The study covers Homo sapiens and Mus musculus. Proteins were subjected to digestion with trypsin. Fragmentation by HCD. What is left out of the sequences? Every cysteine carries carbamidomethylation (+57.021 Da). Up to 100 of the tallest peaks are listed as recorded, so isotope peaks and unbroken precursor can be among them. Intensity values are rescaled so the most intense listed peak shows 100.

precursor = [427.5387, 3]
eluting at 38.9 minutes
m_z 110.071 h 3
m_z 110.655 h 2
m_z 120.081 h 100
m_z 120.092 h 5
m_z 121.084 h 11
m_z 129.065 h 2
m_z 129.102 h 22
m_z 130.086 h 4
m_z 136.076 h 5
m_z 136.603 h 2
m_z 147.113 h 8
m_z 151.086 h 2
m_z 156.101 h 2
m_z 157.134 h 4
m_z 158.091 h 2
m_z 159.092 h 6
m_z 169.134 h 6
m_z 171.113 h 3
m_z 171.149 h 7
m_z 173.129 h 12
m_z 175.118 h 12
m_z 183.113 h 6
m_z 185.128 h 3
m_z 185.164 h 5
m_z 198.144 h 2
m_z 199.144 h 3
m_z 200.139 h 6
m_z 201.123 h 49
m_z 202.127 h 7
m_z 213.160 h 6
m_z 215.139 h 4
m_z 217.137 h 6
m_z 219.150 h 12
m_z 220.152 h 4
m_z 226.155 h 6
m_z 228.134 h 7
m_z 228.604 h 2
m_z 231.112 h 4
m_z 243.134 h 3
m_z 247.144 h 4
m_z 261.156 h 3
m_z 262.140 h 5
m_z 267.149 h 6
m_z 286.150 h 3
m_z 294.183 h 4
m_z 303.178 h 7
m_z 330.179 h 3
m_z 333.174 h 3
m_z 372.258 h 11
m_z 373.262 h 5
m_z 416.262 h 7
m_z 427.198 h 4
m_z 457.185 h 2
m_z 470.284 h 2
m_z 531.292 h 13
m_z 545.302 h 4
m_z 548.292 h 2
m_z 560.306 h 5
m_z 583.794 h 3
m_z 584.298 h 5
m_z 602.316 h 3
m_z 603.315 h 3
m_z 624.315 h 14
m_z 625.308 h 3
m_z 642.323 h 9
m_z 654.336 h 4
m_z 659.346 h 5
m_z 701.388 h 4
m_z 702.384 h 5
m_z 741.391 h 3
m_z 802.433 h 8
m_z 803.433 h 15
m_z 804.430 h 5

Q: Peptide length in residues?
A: 11 residues.

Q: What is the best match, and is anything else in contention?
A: WGGSSFQDIQR, probability 99%

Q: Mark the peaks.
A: 120.081 (imm F), 121.084 (imm F M+1), 158.091 (y1-17), 159.092 (imm W), 175.118 (y1), 286.150 (y2-17), 303.178 (y2), 330.179 (y5(2+)), 416.262 (y3), 457.185 (b5-18), 531.292 (y4), 642.323 (y5-17), 659.346 (y5)

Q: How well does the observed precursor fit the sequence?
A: -0.2 ppm, based on a calculated m/z of 427.5388.

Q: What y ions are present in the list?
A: y1, y2, y3, y4 and y5.